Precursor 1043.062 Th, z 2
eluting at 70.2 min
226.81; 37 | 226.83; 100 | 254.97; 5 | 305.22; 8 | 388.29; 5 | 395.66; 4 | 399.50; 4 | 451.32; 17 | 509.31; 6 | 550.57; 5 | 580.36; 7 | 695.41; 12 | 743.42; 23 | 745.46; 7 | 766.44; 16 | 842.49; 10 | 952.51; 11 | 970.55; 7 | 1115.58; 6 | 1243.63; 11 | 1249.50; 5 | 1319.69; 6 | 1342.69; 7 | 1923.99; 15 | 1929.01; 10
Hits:
#1 (tmtpro)-GFSVAGEYQVYEK(tmtpro)	0.99
Modified residues: a TMTpro tag on the N-terminus and a TMTpro tag on K13 | Explained intensity: 43% | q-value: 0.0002 | Organism: Bdellovibrio bacteriovorus | Observed mass: 2084.109 Da
Peaks accounted for: tag ion (305.22), y1 (451.32), b2 (509.31), y2 (580.36), b4 (695.41), y3 (743.42), b5 (766.44), y4 (842.49), b7 (952.51), y5 (970.55), b8 (1115.58), b9 (1243.63), y8 (1319.69), b10 (1342.69)

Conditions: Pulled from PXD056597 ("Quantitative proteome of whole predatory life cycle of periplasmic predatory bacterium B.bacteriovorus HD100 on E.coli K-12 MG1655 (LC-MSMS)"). Source species: Bdellovibrio bacteriovorus HD100. Recorded for this sample: strain: HD100 and K-12 MG1655; material: cell pellet; genotype: wild type; medium: Ca/HEPES buffer. Digestion: trypsin. Spectra from Orbitrap Fusion Lumos.